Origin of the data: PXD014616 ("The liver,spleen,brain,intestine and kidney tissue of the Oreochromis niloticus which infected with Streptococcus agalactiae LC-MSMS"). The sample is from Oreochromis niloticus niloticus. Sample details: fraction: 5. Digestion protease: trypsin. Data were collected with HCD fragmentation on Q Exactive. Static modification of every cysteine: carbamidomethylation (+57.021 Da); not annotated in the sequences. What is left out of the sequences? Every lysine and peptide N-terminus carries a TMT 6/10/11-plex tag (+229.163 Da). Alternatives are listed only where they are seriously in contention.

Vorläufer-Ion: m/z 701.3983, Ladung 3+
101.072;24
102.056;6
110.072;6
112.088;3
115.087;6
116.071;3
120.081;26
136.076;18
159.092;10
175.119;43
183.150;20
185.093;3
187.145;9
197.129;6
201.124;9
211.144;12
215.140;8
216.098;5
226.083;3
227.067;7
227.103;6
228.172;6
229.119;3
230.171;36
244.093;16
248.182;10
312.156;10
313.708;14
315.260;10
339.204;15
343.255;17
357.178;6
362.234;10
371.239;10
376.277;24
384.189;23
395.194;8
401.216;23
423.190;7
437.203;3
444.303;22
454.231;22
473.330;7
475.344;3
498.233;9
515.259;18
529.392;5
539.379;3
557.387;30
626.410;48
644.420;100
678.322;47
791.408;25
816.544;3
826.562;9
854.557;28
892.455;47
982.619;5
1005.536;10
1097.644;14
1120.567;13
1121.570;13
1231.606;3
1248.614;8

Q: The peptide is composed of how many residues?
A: 16 residues.

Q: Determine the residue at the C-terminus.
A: Residue: arginine (R).

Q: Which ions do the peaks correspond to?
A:
y1 175.119
y3 401.216
y4 515.259
y5 678.322
y6 791.408
y7 892.455
y8 1005.536
y9 1120.567
y10 1248.614
b1 343.255
b2 444.303
b3 557.387
b4 644.420
b6 854.557
b7 982.619
b8 1097.644
y3-NH3 384.189
y4-NH3 498.233
y10-NH3 1231.606
b3-H2O 539.379
b4-H2O 626.410
a1 315.260
a3 529.392
a6 826.562
internal-PL-CO 183.150
internal-SP 185.093
internal-TI-CO 187.145
internal-TI-H2O 197.129
internal-IS 201.124
internal-PL 211.144
internal-TI 215.140
internal-QD-CO 216.098
internal-PE 227.103
internal-DL 229.119
internal-QD 244.093
internal-PLQ 339.204
internal-LQD 357.178
internal-PLQD 454.231
imm(Q) 101.072
imm(E) 102.056
imm(R-NH3) 112.088
imm(Y) 136.076
tag ion 230.171
y9 M+1 1121.570

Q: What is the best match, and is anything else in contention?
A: ITISPLQDLTLYNPER
Certainty: 99%

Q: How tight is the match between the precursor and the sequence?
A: From the calculated m/z, 701.3947, an error of +5.2 ppm follows.

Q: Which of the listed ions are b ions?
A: b1, b2, b3, b4, b6, b7 and b8.

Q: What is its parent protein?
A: Insulin-like growth factor 2 mRNA binding protein 3 (IGF2BP3, A0A669CDI1), residues 311 to 326; it is shared, with other genes numbering 1.

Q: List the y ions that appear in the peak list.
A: y1, y3, y4, y5, y6, y7, y8, y9 and y10.